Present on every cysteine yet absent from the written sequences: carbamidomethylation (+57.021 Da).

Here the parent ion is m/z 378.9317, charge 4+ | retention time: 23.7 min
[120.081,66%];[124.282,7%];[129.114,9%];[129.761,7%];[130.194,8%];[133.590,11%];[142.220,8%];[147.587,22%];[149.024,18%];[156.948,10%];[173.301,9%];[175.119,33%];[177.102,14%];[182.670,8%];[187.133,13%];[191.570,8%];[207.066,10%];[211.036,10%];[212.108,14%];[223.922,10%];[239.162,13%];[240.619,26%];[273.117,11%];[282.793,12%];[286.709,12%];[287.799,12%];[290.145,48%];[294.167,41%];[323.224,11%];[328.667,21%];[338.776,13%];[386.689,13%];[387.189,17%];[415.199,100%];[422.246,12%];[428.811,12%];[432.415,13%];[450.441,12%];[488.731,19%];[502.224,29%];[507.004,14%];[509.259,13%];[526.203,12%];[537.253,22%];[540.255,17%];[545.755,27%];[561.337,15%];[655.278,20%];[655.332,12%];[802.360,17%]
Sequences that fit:
  RHEGGFGGGRPDDR: 0.99
Theoretical neutral mass: 1511.6978 Da; Precursor mass error: -0.1 ppm; Share of listed intensity explained: 54%; Protein match: Rct1p (RCT1, A0A1D8PKD1); Order taken from the database: R1-H2, G8-R10, P11-D12
Fragment matches:
imm F 120.081
a1 129.114
b2^2 147.587
y1 175.119
b3^2 212.108
b4^2 240.619
y2-NH3 273.117
y2 290.145
b2 294.167
y7^2 386.689
y8^2 415.199
y9^2 488.731
y4 502.224
a5 509.259
b5 537.253
y11^2 545.755

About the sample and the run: Sample origin: Candida albicans. Sample details: strain: SC5314; material: biofilm-derived extracellular vesicles; medium: RPMI 1640 with HEPES; time: 48 h biofilm growth. Proteolysis was carried out with trypsin. Spectra were acquired on Q Exactive HF.